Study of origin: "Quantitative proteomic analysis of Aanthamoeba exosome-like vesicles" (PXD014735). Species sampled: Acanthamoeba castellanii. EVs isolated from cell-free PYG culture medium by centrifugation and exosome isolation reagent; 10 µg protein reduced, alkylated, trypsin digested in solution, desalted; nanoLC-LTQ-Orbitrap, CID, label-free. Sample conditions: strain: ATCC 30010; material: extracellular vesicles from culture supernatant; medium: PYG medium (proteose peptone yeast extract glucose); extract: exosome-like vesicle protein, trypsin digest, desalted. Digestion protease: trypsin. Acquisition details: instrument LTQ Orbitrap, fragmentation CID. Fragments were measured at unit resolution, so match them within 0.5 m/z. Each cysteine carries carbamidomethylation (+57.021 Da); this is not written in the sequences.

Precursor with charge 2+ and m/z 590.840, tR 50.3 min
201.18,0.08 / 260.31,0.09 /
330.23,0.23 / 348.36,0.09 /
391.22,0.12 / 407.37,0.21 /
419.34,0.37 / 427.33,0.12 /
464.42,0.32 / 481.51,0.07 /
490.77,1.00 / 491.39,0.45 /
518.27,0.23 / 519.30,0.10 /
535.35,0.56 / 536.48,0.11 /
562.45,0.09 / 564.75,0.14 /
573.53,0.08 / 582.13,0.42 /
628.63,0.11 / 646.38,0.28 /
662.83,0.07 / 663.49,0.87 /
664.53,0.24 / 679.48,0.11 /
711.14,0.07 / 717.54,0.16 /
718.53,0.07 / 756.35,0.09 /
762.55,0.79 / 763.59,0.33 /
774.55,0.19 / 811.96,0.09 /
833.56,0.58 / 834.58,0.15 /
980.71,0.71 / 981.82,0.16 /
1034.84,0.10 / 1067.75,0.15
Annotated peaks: [(490.77, "y9++"), (663.49, "y6+"), (762.55, "y7+"), (980.71, "y9+"), (833.56, "y8+"), (535.35, "y5+"), (582.13, "precursor-H2O++"), (419.34, "b4+"), (763.59, "y7+ 13C"), (464.42, "y4+"), (646.38, "b6+"), (664.53, "y6+ 13C"), (330.23, "b3-H2O+"), (407.37, "y3+"), (774.55, "b8+"), (981.82, "y9+ 13C"), (717.54, "b7+"), (834.58, "y8+ 13C"), (1067.75, "y10+"), (536.48, "y5+ 13C"), (348.36, "b3+"), (260.31, "y2+"), (201.18, "b2+"), (718.53, "b7+ 13C")]
Proposed peptides:
  LSFAVQAGFIK: near certain
Chemical formula: C57H89N13O14; Share of listed intensity explained: 80%; Measured neutral mass: 1179.665 Da